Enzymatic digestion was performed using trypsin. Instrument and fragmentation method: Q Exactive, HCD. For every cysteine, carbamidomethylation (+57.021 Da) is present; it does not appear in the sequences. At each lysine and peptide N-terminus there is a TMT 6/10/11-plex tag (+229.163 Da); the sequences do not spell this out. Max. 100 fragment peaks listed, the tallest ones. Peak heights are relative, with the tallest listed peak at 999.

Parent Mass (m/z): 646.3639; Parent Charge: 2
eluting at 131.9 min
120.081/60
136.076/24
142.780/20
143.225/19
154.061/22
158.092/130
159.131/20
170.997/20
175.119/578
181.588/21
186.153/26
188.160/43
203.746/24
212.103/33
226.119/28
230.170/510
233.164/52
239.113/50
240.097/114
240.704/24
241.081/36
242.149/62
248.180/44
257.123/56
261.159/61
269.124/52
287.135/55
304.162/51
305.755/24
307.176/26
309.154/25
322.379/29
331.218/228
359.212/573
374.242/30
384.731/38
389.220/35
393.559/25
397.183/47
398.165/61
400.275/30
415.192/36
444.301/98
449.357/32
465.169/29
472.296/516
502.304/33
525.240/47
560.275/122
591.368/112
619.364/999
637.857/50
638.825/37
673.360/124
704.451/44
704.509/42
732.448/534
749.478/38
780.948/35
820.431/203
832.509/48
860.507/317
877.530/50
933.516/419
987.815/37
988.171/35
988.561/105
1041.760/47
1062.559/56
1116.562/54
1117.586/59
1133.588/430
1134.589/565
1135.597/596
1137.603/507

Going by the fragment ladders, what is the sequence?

The 2+ precursor at m/z 646.3639 corresponds to a neutral mass of 1290.713 Da.

Beginning at water plus a proton (19.018), read the y ions from the C-terminus:
y1 175.119: +156.101 = R
y2 304.162: +129.043 = E
y4 560.275: +256.113 = perhaps Q + Q
y5 673.360: +113.085 = L/I
y6 820.431: +147.071 = F
y7 933.516: +113.085 = L/I
Subtracting the last y ion from MH+: 358.20 = E with the terminal +229.16

We read the b series from the N-terminus, starting from a proton (1.007):
b1 359.212: +358.205 = E with the terminal +229.16
b2 472.296: +113.084 = L/I
b3 619.364: +147.068 = F
b4 732.448: +113.084 = L/I
b5 860.507: +128.059 = Q
b6 988.561: +128.054 = Q
From the end of the b ladder to the whole peptide (MH+, less water): 285.15 = a gap that could be E + R, or V + W

The matched sequence, ELFIQQER, has a theoretical mass of 1290.713 Da. Note that the steps do not separate L from I.

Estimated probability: 0.99
Ions assigned:
y1	175.119
y2	304.162
y4	560.275
y5	673.360
y6	820.431
y7	933.516
b1	359.212
b2	472.296
b3	619.364
b4	732.448
b5	860.507
b6	988.561
y1-NH3	158.092
y2-NH3	287.135
y3-NH3	415.192
a1	331.218
a2	444.301
a3	591.368
a4	704.451
a5	832.509
internal LF-CO	233.164
internal IQ	242.149
internal QQ	257.123
internal LF	261.159
internal LFI	374.242
internal FIQ	389.220
internal LFIQ	502.304
immonium F	120.081
intact tag	230.170